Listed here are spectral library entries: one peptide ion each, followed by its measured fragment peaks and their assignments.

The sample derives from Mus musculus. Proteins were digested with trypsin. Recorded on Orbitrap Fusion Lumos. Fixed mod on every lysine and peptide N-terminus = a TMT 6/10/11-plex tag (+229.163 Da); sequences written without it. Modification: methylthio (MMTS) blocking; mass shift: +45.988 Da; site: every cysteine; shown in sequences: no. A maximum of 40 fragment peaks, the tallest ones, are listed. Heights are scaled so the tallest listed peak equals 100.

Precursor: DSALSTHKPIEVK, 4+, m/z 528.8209
Ion at 110.0711, int. 44 [immonium H]; Ion at 178.3222, int. 14; Ion at 183.1489, int. 25 [int(PI-CO)]; Ion at 211.1438, int. 8 [int(PI)]; Ion at 230.1699, int. 100 [cleaved tag]
Ion at 248.1805, int. 12; Ion at 313.2435, int. 10; Ion at 330.2702, int. 14; Ion at 340.1865, int. 7 [int(PIE)]; Ion at 376.2754, int. 31 [y1]
Ion at 386.2597, int. 10; Ion at 407.7650, int. 24 [y5(2+)]; Ion at 424.2552, int. 6; Ion at 432.2287, int. 7 [b2]; Ion at 433.5867, int. 40 [b8(3+)]
Ion at 457.2505, int. 10; Ion at 462.2425, int. 8 [b7-H2O(2+)]; Ion at 471.2477, int. 14 [b7(2+)]; Ion at 475.3437, int. 26 [y2]; Ion at 495.3236, int. 6 [int(HK)]
Ion at 503.2658, int. 36 [b3]; Ion at 503.6322, int. 9 [b10(3+)]; Ion at 504.0388, int. 9; Ion at 504.2881, int. 12; Ion at 524.3180, int. 6 [prec-H2O(4+)]
Ion at 546.6458, int. 6 [b11(3+)]; Ion at 586.3936, int. 49 [y6(2+)]; Ion at 604.3863, int. 53 [y3]; Ion at 616.3499, int. 23 [b4]; Ion at 635.8793, int. 20
Ion at 649.8767, int. 53 [b8(2+)]; Ion at 654.9233, int. 17 [y7(2+)]; Ion at 685.3716, int. 13 [b5-H2O]; Ion at 703.3819, int. 25 [b5]; Ion at 717.4702, int. 19 [y4]
Ion at 748.9627, int. 12 [y9(2+)]; Ion at 786.4186, int. 27 [b6-H2O]; Ion at 804.4292, int. 33 [b6]; Ion at 814.5226, int. 92 [y5]; Ion at 958.5142, int. 11
Certainty: 99%

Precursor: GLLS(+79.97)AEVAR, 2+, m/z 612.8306
Ion at 102.0548, int. 1 [immonium E]; Ion at 175.1186, int. 5 [y1]; Ion at 229.1292, int. 1 [y2-NH3]; Ion at 230.1698, int. 4 [cleaved tag]; Ion at 284.1602, int. 1
Ion at 287.1914, int. 1 [b1]; Ion at 301.2072, int. 1; Ion at 345.2241, int. 3 [y3]; Ion at 372.2803, int. 1 [a2]; Ion at 376.2752, int. 1
Ion at 391.7338, int. 1; Ion at 400.2752, int. 2 [b2]; Ion at 513.3593, int. 3 [b3]; Ion at 545.3035, int. 2 [y5]; Ion at 554.8364, int. 3
Ion at 563.8417, int. 100 [prec-H3PO4(2+)]; Ion at 572.8468, int. 18; Ion at 582.3805, int. 1 [b4-H3PO4]; Ion at 584.3962, int. 3; Ion at 653.4179, int. 1 [b5-H3PO4]
Ion at 655.4332, int. 1; Ion at 727.4090, int. 2 [y7-H3PO4]; Ion at 754.4651, int. 1; Ion at 770.4600, int. 3; Ion at 782.4600, int. 7 [b6-H3PO4]
Ion at 881.5278, int. 3 [b7-H3PO4]; Ion at 897.5132, int. 2; Ion at 952.5642, int. 2 [b8-H3PO4]; Ion at 968.5490, int. 3; Ion at 969.5486, int. 5
Ion at 971.5601, int. 3; Ion at 972.5574, int. 4
Certainty: 99%